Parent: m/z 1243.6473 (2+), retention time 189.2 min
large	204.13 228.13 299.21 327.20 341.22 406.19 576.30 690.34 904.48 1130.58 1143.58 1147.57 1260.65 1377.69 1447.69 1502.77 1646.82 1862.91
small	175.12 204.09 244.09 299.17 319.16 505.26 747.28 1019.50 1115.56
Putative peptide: VGGILGQGGTSIADIQDTLNAVSDGK (prob. 90%)
Mods: none
Elemental formula: C104H176N30O40
Precursor error: +5.6 ppm
Cleavages seen: 12 of 25
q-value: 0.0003
Precursor neutral mass: 2485.280 Da
Order taken from the database: V1-I4, L5-T10, S11-D14, T18-L19, G25-K26
Peak identities:
m/z 204.13: y2
m/z 228.13: int. LN
m/z 244.09: int. QD
m/z 299.17: int. LGQ
m/z 299.21: a4
m/z 319.16: y3
m/z 327.20: b4
m/z 341.22: int. GGIL
m/z 406.19: y4
m/z 505.26: y5
m/z 576.30: y6
m/z 690.34: y7
m/z 904.48: y9
m/z 1019.50: y10
m/z 1147.57: y11
m/z 1260.65: y12
m/z 1646.82: y16

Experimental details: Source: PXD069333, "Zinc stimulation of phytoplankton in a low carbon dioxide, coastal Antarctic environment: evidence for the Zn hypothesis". The digest was prepared with trypsin. These spectra were measured on Orbitrap Fusion.